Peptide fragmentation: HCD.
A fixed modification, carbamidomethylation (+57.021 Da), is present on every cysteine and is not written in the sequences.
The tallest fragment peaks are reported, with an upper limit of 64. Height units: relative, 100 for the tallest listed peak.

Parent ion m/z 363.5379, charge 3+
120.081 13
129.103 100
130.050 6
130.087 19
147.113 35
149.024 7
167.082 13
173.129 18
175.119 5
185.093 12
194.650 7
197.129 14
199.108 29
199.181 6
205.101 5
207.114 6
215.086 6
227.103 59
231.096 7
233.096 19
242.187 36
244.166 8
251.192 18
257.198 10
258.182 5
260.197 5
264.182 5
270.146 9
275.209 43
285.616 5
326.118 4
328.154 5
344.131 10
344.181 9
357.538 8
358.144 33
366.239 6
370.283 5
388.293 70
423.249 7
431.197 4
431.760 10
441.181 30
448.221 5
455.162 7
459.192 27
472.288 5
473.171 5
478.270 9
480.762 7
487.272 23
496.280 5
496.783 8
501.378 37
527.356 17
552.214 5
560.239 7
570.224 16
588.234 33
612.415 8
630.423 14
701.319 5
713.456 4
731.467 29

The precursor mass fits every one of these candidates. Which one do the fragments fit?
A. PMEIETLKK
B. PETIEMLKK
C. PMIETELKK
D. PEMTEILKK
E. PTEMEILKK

PEMTEILKK, candidate D. Matched b and y ions by option: 9 for A, 9 for B, 6 for C, 16 for D and 13 for E.

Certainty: secure
Peak labels: 129.103 = y1-H2O+ | 130.087 = y1-NH3+ | 147.113 = y1+ | 194.650 = y3++ | 199.108 = a2+ | 205.101 = int. MT-CO | 215.086 = int. MT-H2O | 227.103 = b2+ | 231.096 = int. TE | 233.096 = int. MT | 242.187 = int. LK | 251.192 = y4++ | 257.198 = y2-H2O+ | 258.182 = y2-NH3+ | 275.209 = y2+ | 344.181 = int. TEI | 357.538 = precursor-H2O+++ | 358.144 = b3+ | 366.239 = y6++ | 370.283 = y3-H2O+ | 388.293 = y3+ | 423.249 = y7-NH3++ | 431.197 = a4+ | 431.760 = y7++ | 441.181 = b4-H2O+ | 459.192 = b4+ | 487.272 = y8-H2O++ | 496.280 = y8++ | 501.378 = y4+ | 560.239 = a5+ | 570.224 = b5-H2O+ | 588.234 = b5+ | 612.415 = y5-H2O+ | 630.423 = y5+ | 701.319 = b6+ | 713.456 = y6-H2O+ | 731.467 = y6+